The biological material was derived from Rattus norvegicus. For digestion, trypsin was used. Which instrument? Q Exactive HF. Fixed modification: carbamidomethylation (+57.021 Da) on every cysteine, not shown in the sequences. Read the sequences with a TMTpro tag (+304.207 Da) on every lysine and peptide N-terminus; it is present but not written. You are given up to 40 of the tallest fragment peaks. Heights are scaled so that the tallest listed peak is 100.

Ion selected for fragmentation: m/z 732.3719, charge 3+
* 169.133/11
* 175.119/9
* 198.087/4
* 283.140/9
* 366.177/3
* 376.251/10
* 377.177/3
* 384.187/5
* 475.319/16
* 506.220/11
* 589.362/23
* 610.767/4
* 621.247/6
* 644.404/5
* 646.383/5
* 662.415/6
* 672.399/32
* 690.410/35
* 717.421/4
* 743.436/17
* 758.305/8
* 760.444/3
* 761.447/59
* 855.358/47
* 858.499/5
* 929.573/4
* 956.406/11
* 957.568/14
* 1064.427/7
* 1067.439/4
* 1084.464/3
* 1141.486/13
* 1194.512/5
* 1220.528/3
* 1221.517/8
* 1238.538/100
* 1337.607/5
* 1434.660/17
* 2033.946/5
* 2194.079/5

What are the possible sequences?
1. AVNTAPVPGQTPHDESDR (very high, 99%)

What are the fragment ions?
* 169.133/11 unknown
* 175.119/9 y1
* 198.087/4 unknown
* 283.140/9 internal-PGQ
* 366.177/3 unknown
* 376.251/10 b1
* 377.177/3 y3
* 384.187/5 internal-NTAP
* 475.319/16 b2
* 506.220/11 y4
* 589.362/23 b3
* 610.767/4 y11-18^2
* 621.247/6 y5
* 644.404/5 unknown
* 646.383/5 unknown
* 662.415/6 a4
* 672.399/32 b4-18
* 690.410/35 b4
* 717.421/4 unknown
* 743.436/17 b5-18
* 758.305/8 y6
* 760.444/3 unknown
* 761.447/59 b5
* 855.358/47 y7
* 858.499/5 b6
* 929.573/4 a7
* 956.406/11 y8
* 957.568/14 b7
* 1064.427/7 unknown
* 1067.439/4 y9-17
* 1084.464/3 y9
* 1141.486/13 y10
* 1194.512/5 unknown
* 1220.528/3 y11-18
* 1221.517/8 y11-17
* 1238.538/100 y11
* 1337.607/5 y12
* 1434.660/17 y13
* 2033.946/5 unknown
* 2194.079/5 unknown